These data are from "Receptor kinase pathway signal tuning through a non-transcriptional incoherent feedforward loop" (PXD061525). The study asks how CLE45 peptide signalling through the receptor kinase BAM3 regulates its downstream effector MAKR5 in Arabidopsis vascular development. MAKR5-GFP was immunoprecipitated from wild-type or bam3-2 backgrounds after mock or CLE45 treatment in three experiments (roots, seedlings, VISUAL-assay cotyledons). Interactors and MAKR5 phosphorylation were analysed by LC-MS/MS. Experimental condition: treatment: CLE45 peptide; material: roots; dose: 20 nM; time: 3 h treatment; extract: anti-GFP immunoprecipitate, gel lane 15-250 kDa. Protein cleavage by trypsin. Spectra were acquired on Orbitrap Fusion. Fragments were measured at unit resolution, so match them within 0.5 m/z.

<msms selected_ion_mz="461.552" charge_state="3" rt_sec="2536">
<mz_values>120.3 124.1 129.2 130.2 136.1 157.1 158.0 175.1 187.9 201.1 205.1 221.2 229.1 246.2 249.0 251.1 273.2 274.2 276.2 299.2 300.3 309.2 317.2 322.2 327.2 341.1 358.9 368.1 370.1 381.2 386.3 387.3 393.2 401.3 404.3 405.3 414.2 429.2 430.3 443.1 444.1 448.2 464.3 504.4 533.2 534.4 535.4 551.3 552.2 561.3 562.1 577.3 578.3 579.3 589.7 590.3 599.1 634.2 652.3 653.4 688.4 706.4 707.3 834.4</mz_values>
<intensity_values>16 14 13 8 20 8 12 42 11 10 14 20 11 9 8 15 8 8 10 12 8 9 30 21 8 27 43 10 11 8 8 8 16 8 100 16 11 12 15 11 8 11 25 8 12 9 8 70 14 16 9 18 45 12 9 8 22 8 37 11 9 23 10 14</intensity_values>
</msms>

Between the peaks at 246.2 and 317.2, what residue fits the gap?
The gap is 71.0, which matches alanine (A), residue mass 71.0.

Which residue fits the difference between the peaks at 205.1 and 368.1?
Gap of 163.0 observed, consistent with residue mass 163.1 for tyrosine (Y).

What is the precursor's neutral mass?
1381.634 Da, i.e. (m/z − 1.00728) × 3.

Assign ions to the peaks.
m/z 175.1: y1
m/z 246.2: y2
m/z 317.2: y3
m/z 404.3: y4
m/z 551.3: y5
m/z 276.2: y5 2+
m/z 652.3: y6
m/z 205.1: b2
m/z 368.1: b3
m/z 157.1: y1-H2O
m/z 158.0: y1-NH3
m/z 229.1: y2-NH3
m/z 299.2: y3-H2O
m/z 634.2: y6-H2O
m/z 136.1: Imm-Y
m/z 405.3: y4 iso1
m/z 552.2: y5 iso1
m/z 653.4: y6 iso1

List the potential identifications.
GM[+15.9949]YYSLTFSAAR - 0.99

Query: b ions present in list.
b2 and b3.